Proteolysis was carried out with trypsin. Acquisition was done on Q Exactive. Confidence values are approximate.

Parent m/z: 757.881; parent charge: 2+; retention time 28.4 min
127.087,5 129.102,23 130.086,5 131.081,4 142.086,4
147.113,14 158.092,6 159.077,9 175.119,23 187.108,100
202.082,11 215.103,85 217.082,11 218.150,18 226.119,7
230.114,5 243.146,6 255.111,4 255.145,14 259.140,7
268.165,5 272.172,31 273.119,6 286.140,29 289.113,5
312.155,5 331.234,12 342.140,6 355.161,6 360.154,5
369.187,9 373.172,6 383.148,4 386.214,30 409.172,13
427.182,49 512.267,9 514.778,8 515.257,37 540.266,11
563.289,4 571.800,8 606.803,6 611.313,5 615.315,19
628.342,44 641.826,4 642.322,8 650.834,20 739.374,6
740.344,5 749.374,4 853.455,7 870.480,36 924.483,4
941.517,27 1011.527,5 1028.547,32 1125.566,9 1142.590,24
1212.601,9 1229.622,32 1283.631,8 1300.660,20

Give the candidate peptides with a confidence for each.
DVASNSANKIENPR
Certainty: almost certain

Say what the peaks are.
131.081 int(AS-CO), 158.092 y1-NH3, 159.077 int(AS), 175.119 y1, 187.108 a2, 202.082 int(SN), 215.103 b2, 243.146 int(NK), 255.111 int(ASN-H2O), 255.145 y2-NH3, 272.172 y2, 273.119 int(ASN), 286.140 b3, 289.113 int(SNS), 355.161 b4-H2O, 360.154 int(ASNS), 369.187 y3-NH3, 373.172 b4, 386.214 y3, 514.778 y9(2+), 515.257 y4, 563.289 y10-NH3(2+), 571.800 y10(2+), 606.803 y11-NH3(2+), 611.313 y5-NH3, 615.315 y11(2+), 628.342 y5, 641.826 y12-H2O(2+), 642.322 y12-NH3(2+), 650.834 y12(2+), 749.374 p-NH3(2+), 853.455 y7-NH3, 870.480 y7, 924.483 y8-NH3, 941.517 y8, 1011.527 y9-NH3, 1028.547 y9, 1125.566 y10-NH3, 1142.590 y10, 1212.601 y11-NH3, 1229.622 y11, 1283.631 y12-NH3, 1300.660 y12

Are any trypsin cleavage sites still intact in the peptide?
The count is 1, after K9.

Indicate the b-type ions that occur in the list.
b2, b3 and b4.

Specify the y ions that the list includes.
y1, y2, y3, y4, y5, y7, y8, y9, y10, y11 and y12.

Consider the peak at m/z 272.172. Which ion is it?
The peak at m/z 272.172 is y2: the last 2 residues (PR), charge 1+.